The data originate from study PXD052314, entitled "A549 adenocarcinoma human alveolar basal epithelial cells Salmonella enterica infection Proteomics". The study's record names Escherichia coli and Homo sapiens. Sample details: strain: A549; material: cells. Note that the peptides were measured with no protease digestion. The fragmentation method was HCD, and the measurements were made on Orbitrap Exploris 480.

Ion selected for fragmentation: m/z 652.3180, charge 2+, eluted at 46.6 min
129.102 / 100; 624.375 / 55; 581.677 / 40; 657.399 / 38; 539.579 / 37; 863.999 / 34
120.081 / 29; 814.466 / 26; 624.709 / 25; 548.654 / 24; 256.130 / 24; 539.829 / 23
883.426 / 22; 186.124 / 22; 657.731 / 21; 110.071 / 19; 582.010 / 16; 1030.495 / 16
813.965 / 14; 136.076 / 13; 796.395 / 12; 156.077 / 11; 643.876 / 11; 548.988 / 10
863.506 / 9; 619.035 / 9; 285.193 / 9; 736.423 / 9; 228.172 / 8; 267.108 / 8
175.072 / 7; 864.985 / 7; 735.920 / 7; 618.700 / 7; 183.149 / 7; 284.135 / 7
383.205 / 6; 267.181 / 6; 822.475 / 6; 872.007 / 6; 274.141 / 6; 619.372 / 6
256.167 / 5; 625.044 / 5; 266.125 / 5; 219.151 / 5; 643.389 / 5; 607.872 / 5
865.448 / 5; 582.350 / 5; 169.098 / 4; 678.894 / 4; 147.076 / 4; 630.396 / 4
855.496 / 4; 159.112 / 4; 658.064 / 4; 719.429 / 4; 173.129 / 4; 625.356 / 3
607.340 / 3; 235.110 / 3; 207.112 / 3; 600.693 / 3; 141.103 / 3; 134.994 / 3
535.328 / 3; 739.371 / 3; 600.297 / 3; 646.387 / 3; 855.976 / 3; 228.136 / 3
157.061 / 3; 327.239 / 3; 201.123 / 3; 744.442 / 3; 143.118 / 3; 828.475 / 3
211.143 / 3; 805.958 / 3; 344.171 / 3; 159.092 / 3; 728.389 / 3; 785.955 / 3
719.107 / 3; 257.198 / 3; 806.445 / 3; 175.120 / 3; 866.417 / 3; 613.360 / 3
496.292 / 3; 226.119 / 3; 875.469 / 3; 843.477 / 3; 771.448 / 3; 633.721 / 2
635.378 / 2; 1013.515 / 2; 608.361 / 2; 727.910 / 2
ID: SSVFSGDQLVQH (high)
Molecular formula: C56H86N16O20 | Matched intensity: 19% | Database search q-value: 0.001 | Stretches of unproven order: D7-Q8
Peak identities:
y1 156.077
y2 284.135
y3 383.205
y4 496.292
y6 739.371
y7 796.395
y8 883.426
y9 1030.495
b2 175.072
b3 274.141
y2-H2O 266.125
y2-NH3 267.108
b2-H2O 157.061
b3-H2O 256.130
a2 147.076
immonium H 110.071
immonium F 120.081